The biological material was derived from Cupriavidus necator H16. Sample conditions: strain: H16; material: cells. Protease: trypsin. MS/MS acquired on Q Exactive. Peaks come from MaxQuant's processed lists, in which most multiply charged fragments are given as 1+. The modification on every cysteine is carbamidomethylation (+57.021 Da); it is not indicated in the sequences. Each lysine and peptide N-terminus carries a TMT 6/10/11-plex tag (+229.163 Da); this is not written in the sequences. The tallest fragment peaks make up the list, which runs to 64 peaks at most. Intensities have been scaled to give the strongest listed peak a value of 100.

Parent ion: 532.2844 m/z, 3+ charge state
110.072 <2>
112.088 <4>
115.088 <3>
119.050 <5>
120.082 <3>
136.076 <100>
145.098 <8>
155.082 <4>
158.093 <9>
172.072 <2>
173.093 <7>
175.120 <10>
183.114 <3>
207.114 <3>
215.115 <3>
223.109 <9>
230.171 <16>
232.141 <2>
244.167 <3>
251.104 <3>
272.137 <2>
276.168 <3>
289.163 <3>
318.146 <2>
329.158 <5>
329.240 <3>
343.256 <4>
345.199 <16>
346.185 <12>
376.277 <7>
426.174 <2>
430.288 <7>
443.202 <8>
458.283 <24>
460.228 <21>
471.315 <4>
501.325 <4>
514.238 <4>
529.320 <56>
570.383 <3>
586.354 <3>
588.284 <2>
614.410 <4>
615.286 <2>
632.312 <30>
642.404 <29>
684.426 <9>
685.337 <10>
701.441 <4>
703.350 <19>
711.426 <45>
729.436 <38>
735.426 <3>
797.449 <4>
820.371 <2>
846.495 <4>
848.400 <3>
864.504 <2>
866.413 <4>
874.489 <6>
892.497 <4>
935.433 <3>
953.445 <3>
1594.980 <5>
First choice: DIALSYATANGGGR
ID confidence: 99%
Elemental formula: C65[13C]4H112N19[15N]O23; Calculated mass: 1593.8314 Da; Bond coverage: 12 of 13; Protein: Ketol-acid reductoisomerase (NADP(+)) (ilvC, Q0KCU2); Location: 162-175; Species: Cupriavidus necator; Neutral mass: 1593.831 Da
Peak annotations: 175.120: y(1), 232.141: y(2), 289.163: y(3), 346.185: y(4), 460.228: y(5), 632.312: y(7), 703.350: y(8), 866.413: y(9), 953.445: y(10), 345.199: b(1), 458.283: b(2), 529.320: b(3), 642.404: b(4), 729.436: b(5), 892.497: b(6), 158.093: y(1)-NH3, 215.115: y(2)-NH3, 272.137: y(3)-NH3, 329.158: y(4)-NH3, 443.202: y(5)-NH3, 514.238: y(6)-NH3, 615.286: y(7)-NH3, 685.337: y(8)-H2O, 848.400: y(9)-H2O, 935.433: y(10)-H2O, 711.426: b(5)-H2O, 874.489: b(6)-H2O, 430.288: a(2), 501.325: a(3), 614.410: a(4), 701.441: a(5), 864.504: a(6), 145.098: AT-CO internal, 155.082: AT-H2O internal, 172.072: NG internal, 173.093: AT internal, 223.109: SY-CO internal, 251.104: SY internal, 112.088: R-NH3 immonium, 136.076: Y immonium, 230.171: cleaved tag